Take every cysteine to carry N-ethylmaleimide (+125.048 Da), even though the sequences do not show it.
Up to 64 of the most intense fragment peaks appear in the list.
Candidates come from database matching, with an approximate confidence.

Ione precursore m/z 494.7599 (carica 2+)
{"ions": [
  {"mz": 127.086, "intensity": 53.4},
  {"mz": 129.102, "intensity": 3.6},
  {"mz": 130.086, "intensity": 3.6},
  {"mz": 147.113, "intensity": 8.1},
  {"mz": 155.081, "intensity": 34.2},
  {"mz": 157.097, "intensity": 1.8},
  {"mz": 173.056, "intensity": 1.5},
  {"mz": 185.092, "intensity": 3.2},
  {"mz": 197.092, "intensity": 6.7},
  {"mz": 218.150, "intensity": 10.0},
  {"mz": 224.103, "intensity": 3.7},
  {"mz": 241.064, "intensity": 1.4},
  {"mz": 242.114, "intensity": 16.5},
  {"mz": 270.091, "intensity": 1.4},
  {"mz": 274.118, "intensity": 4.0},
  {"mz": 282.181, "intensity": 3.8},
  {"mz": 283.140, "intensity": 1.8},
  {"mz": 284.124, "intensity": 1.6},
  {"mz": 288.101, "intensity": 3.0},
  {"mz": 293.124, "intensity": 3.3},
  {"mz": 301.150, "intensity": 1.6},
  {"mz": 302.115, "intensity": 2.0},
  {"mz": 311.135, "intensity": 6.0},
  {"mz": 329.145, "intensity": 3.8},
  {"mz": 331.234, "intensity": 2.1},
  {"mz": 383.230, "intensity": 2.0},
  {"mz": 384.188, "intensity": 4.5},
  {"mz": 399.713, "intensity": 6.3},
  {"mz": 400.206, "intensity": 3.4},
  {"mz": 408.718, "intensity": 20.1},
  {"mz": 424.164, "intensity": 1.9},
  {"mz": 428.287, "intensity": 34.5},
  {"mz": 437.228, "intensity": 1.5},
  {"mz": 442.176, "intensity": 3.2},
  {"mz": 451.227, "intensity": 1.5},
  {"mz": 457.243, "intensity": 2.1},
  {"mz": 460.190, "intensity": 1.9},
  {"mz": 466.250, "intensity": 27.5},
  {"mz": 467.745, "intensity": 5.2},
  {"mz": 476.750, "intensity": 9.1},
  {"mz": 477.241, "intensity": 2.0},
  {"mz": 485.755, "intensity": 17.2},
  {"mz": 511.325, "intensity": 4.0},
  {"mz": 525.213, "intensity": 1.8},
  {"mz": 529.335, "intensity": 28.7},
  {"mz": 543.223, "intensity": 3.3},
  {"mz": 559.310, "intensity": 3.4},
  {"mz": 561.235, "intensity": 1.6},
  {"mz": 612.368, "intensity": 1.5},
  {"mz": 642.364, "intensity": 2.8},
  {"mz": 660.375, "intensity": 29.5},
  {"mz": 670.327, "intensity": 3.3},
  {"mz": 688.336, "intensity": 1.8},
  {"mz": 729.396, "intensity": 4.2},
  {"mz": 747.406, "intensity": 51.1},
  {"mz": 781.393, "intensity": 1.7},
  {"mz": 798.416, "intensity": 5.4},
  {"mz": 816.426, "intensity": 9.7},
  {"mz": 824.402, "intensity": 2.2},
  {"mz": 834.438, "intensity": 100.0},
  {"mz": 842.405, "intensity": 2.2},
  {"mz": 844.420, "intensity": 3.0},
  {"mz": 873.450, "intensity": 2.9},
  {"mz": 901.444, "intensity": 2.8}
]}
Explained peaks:
ion	m/z
y1 +K	147.11
y2 +A	218.15
y3 +L	331.23
y4 +P	428.29
y5 +T	529.34
y6 +M	660.38
y7 +S	747.41
y8 +S	834.44
y9^2+ +P	466.25
b2 +GP	155.08
b3 +S	242.11
b4 +S	329.15
b5 +M	460.19
b6 +T	561.24
b9 +PLA	842.41
y1-H2O	129.10
y1-NH3	130.09
y5-H2O	511.33
y6-H2O	642.36
y7-H2O	729.40
y8-H2O	816.43
y8-H2O^2+	408.72
y9-H2O^2+	457.24
b3-H2O	224.10
b4-H2O	311.14
b5-H2O	442.18
b6-H2O	543.22
b9-H2O	824.40
a2	127.09
a4	301.15
precursor-H2O^2+	485.76
internal PS-CO	157.10
internal PS	185.09
internal PLA	282.18
internal TPLA	383.23
Suggested sequence: GPSSMTPLAK
Reliability: 99%
Other contenders: -
Cleavages seen: 9 of 9; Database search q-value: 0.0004; Neutral mass: 987.505 Da; Stretches of unproven order: none

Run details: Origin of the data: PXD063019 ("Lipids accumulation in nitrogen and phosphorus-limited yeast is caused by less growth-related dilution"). The study's record names Yarrowia lipolytica and Rhodotorula toruloides. Protein digestion was performed with trypsin. Method used for fragmentation: HCD.